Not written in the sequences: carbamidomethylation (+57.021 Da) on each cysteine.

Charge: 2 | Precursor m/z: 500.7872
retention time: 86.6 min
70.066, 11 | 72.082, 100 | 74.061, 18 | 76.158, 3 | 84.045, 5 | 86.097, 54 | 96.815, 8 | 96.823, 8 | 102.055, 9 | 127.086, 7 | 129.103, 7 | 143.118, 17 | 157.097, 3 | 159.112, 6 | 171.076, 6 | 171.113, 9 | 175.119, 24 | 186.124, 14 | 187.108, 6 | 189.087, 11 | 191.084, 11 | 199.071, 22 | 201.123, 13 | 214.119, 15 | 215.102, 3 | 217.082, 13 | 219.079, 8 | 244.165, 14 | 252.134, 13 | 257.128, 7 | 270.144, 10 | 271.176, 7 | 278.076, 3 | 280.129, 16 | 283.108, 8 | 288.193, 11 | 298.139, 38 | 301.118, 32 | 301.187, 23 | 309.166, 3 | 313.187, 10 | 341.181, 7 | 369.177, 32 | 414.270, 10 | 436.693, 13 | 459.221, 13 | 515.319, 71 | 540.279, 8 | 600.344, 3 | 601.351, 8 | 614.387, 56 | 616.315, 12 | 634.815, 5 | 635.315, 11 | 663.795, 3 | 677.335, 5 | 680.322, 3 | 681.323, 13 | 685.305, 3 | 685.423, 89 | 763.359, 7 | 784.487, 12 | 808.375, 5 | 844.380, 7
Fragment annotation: immonium P (70.066); immonium V (72.082); immonium T (74.061); immonium E-18 (84.045); immonium L/I (86.097); a1 (102.055); y1-18 (129.103); internal VA-28 (143.118); internal SV-28 (159.112); internal VA (171.113); internal SV (187.108); a2 (189.087); b2-18 (199.071); internal VT (201.123); b2 (217.082); y2 (244.165); b3-18 (298.139); y3 (301.187); b4-18 (369.177); y4 (414.270); y5 (515.319); y6 (614.387); y7 (685.423); y8 (784.487)
Sequence: ESVAVTLGPK (secure)
PTMs: none | Calculated monoisotopic mass: 999.5601 Da | Error: -0.2 ppm | Share of listed intensity explained: 64% | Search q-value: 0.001 | Specificity: one end was not made by the enzyme

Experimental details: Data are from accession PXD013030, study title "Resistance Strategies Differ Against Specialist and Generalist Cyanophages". The sample: organism: Synechococcus; treatment: cyanophage infection. Cleaved with trypsin. Fragmentation was carried out by HCD, with Q Exactive as the instrument.